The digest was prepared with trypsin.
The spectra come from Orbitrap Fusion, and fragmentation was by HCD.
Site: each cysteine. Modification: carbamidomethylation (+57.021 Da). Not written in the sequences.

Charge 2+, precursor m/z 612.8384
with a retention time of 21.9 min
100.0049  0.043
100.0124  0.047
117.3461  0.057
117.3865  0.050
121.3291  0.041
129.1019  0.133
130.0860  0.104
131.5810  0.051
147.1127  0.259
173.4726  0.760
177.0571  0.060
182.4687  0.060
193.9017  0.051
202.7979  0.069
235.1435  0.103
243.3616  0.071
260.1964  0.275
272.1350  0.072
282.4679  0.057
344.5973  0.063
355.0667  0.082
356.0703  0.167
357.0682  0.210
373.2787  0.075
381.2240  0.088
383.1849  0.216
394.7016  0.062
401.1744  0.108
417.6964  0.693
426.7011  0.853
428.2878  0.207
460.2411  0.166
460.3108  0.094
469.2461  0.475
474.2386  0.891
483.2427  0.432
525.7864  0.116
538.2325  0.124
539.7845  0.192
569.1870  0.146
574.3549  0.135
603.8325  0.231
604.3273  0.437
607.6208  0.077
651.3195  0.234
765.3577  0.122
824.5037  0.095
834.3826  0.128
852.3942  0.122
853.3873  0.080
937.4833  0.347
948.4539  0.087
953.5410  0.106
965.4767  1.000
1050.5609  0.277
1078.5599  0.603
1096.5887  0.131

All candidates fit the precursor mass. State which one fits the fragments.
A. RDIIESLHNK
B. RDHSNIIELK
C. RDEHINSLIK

The peptide is RDEHINSLIK (C). Ion matches (b and y): 5 for A, 8 for B and 19 for C.

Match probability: 0.99
Identified fragments: 965.4767 = b8, 474.2386 = b8-H2O^2+, 426.7011 = b7^2+, 417.6964 = b7-H2O^2+, 1078.5599 = b9, 604.3273 = precursor-NH3^2+, 483.2427 = b8^2+, 937.4833 = a8, 1050.5609 = y9-H2O, 260.1964 = y2, 147.1127 = y1, 651.3195 = b5, 603.8325 = precursor-H2O^2+, 383.1849 = b6^2+, 539.7845 = b9^2+, 574.3549 = y5, 129.1019 = y1-H2O, 834.3826 = b7-H2O, 538.2325 = b4, 852.3942 = b7, 765.3577 = b6, 525.7864 = y9-H2O^2+, 401.1744 = b3, 953.5410 = y8, 130.0860 = y1-NH3, 824.5037 = y7, 460.3108 = y4, 948.4539 = b8-NH3, 373.2787 = y3, 272.1350 = b2